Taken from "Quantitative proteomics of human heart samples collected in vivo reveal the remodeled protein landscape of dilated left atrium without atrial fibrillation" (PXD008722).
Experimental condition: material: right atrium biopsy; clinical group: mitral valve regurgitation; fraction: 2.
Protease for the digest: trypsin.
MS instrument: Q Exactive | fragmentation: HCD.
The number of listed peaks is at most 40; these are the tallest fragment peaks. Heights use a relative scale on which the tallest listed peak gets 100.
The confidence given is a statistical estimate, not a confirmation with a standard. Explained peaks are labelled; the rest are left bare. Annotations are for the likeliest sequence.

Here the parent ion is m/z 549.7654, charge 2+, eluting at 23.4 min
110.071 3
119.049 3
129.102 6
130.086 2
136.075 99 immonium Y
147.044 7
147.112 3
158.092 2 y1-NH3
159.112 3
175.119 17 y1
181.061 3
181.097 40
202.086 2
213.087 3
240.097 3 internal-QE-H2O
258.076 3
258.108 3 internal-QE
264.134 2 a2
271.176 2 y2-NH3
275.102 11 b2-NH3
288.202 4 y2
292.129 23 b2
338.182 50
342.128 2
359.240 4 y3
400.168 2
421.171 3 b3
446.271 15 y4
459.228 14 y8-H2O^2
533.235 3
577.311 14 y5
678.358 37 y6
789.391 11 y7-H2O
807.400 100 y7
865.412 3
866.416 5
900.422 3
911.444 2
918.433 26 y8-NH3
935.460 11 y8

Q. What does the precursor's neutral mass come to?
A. Result 1097.516 Da; calc: (m/z − 1.00728) × 2.

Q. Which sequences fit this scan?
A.
1. YQETMSAIR (confident, 99%)